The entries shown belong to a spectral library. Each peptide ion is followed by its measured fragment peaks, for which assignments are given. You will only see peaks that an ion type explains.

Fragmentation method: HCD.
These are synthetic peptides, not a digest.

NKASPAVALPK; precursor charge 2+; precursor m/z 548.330
129.102 27 y1-H2O
147.113 2 y1
225.135 6 b2-H2O
226.118 33 b2-NH3
226.156 5 y2-H2O
243.145 32 b2
244.166 50 y2
296.172 11 b3-H2O
297.153 6 b3-NH3
314.182 28 b3
339.202 1 internal PAVA
357.250 6 y3
370.208 5 b8++
383.205 3 b4-H2O
384.187 3 b4-NH3
401.214 18 b4
428.287 5 y4
452.288 5 internal PAVAL
482.300 2 y10-H2O++
491.308 19 y10++
527.357 1 y5
539.326 16 p-H2O++
539.818 53 p-NH3++
569.301 1 b6
668.377 3 b7
695.446 33 y7
739.410 7 b8
782.477 56 y8
824.496 1 a9
834.484 2 b9-H2O
852.494 26 b9
853.513 100 y9
Posterior probability: 99%